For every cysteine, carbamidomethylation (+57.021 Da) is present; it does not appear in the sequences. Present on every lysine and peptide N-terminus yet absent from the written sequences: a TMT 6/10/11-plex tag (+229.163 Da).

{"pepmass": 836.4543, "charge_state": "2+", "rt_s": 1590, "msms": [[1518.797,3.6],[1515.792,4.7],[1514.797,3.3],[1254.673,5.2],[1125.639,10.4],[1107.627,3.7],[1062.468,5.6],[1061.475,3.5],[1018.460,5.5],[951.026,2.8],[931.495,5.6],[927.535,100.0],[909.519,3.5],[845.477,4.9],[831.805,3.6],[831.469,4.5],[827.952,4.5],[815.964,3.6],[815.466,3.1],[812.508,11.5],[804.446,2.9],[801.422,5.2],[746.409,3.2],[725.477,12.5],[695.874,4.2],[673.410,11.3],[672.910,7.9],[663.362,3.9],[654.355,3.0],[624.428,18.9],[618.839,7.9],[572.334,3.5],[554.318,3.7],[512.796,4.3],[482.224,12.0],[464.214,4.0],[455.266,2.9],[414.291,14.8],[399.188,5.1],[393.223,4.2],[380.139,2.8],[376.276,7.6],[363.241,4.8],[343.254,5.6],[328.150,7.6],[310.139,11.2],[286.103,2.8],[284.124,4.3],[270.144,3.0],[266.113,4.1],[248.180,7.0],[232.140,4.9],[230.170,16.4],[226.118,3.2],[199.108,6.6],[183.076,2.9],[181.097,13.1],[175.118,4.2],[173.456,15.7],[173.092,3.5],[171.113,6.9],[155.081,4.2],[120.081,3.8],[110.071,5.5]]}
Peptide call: LAPITSDPTEATAVG
Estimated probability: 99%
Runners-up: n/a
Modifications: only the fixed ones
Chemical formula: C70[13C]4H123N16[15N]O26
Theoretical neutral mass: 1670.8930 Da
Intensity explained: 47%
Bonds covered: 8 of 14
Source protein: Pyruvate kinase PKM (PKM, P14618)
Protein positions: 401-415
Specificity: one end was not made by the enzyme
Ions assigned: b1 343.254, b2 414.291, b4 624.428, b5 725.477, b6 812.508, b7 927.535, b9 1125.639, b10 1254.673, b7-H2O 909.519, b9-H2O 1107.627, internal PTE-H2O 310.139, internal PTE 328.150, internal PTEA 399.188, cleaved tag 230.170

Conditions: Derived from Homo sapiens. Recorded for this sample: material: sperm from semen; clinical group: normal. Cleaved with trypsin. For these measurements the instrument was Orbitrap Fusion and fragmentation was done by HCD.